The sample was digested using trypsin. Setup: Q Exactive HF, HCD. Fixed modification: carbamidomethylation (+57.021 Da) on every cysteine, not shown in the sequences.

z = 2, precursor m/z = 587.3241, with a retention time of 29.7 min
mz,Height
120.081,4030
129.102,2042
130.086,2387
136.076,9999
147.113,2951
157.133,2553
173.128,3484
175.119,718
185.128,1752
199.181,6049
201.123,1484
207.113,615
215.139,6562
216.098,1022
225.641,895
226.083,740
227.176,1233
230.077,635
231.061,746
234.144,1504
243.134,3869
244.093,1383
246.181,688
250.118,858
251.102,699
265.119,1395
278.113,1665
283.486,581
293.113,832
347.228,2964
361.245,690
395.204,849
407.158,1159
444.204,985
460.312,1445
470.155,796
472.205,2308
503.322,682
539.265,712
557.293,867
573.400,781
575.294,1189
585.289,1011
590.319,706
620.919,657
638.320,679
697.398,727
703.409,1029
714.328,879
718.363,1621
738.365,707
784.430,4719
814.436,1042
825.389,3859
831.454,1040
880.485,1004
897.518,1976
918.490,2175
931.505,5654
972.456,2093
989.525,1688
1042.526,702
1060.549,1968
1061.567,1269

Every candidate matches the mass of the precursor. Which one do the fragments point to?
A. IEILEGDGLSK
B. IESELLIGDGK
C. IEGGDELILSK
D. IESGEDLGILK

C. Looking at matched b and y ions, we get 6 for A, 4 for B, 10 for C and 4 for D.

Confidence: very high
Labelled peaks: y1-H2O at 129.102; y1-NH3 at 130.086; y1 at 147.113; a2 at 215.139; internal-EGG-H2O at 226.083; internal-GGD at 230.077; y2 at 234.144; b2 at 243.134; internal-EGG at 244.093; y3 at 347.228; a5 at 444.204; y4 at 460.312; b5 at 472.205; y5 at 573.400; b7 at 714.328; y9 at 931.505; y10 at 1060.549